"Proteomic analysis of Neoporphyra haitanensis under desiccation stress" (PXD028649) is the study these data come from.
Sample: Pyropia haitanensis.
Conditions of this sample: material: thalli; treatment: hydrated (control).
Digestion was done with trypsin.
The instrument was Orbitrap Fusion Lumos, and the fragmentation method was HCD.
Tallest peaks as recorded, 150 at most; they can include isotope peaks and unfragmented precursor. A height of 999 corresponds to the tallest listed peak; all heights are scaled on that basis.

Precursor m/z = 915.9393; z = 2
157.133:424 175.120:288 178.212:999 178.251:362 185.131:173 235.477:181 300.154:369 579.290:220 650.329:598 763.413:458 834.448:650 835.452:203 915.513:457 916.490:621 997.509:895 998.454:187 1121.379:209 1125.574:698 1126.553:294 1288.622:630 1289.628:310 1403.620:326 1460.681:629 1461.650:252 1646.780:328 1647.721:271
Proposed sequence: AIDAGDYQYAIAFQER (high, 99%)
Modified residues: none | Molecular formula: C82H119N21O27 | Error: +3.1 ppm | Measured neutral mass: 1829.864 Da | Residues whose order the peaks leave open: A1-I2, G5-D6, F13-E15
Marked peaks: 997.509 y8, 1125.574 y9, 834.448 y7, 1288.622 y10, 1460.681 y12, 650.329 y5, 763.413 y6, 157.133 a2, 300.154 b3, 1289.628 y10+i, 175.120 y1, 579.290 y4, 835.452 y7+i, 185.131 b2